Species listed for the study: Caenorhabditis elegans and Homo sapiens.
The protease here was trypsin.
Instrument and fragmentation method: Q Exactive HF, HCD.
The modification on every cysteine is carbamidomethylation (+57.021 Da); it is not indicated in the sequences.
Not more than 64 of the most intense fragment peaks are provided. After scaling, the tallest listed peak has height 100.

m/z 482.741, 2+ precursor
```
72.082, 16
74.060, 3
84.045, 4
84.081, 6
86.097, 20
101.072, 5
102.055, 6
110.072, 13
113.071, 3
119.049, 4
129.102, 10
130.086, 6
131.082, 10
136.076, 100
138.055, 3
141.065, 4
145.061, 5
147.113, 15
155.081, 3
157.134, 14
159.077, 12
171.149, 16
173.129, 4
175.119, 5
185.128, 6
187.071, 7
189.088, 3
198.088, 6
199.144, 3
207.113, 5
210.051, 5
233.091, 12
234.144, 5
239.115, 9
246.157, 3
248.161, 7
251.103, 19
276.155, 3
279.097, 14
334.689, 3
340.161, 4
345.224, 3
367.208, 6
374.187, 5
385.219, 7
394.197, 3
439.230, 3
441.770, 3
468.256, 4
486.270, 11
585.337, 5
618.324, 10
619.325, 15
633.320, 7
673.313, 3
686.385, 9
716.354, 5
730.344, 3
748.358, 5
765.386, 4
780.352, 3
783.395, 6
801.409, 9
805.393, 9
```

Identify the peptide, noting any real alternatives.
YDTVTHTK
Est. probability: 0.99

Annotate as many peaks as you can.
136.076 (Y immonium); 251.103 (a2); 72.082 (V immonium); 147.113 (y1); 279.097 (b2); 110.072 (H immonium); 486.270 (y4); 129.102 (y1-H2O); 239.115 (internal TH); 686.385 (y6); 801.409 (y7); 248.161 (y2); 385.219 (y3); 130.086 (y1-NH3); 367.208 (y3-H2O); 84.081 (K-NH3 immonium); 783.395 (y7-H2O); 585.337 (y5); 468.256 (y4-H2O); 340.161 (internal THT); 439.230 (internal TVTH); 74.060 (T immonium); 334.689 (y6-H2O++)

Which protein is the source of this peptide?
Phosphoenolpyruvate carboxykinase [GTP] (pck-2, O02286, Caenorhabditis elegans), residues 130 to 137.